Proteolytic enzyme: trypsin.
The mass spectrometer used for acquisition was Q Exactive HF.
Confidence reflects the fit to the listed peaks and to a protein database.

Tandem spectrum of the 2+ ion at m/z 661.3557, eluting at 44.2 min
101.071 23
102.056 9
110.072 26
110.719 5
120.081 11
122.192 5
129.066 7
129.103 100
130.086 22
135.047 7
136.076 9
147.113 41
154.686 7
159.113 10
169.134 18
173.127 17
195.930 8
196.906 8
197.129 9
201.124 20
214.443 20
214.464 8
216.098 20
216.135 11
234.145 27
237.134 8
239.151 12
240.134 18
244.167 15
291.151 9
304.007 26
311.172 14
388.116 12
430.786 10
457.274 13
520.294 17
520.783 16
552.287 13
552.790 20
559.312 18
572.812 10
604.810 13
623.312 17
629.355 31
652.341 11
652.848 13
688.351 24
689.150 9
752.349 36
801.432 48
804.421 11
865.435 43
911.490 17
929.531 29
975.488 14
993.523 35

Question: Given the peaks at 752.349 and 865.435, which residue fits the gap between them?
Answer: The distance between the peaks is 113.086, which fits the residue mass of leucine or isoleucine (L/I), 113.084.

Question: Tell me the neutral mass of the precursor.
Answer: 1320.697 Da, obtained as 2 × (m/z − 1.00728).

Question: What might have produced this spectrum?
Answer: {"LSQKIEEM(ox)LSK": "confident, 99%"}

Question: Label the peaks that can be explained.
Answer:
147.113  y1 +K
234.145  y2 +S
623.312  y5 +EM(ox)L
752.349  y6 +E
865.435  y7 +I
993.523  y8 +K
604.810  y10++ +SQ
201.124  b2 +LS
457.274  b4 +QK
975.488  b8
129.103  y1-H2O
130.086  y1-NH3
216.135  y2-H2O
559.312  y5-CH4SO
688.351  y6-CH4SO
801.432  y7-CH4SO
929.531  y8-CH4SO
552.287  y9-H2O++
552.790  y9-NH3++
572.812  y10-CH4SO++
311.172  b3-H2O
173.127  a2
629.355  parent-CH4SO++
652.341  parent-H2O++
652.848  parent-NH3++
101.071  Q immonium
102.056  E immonium

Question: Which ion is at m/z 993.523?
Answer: The ion y8 accounts for m/z 993.523: the last 8 residues (KIEEMLSK), charge 1+.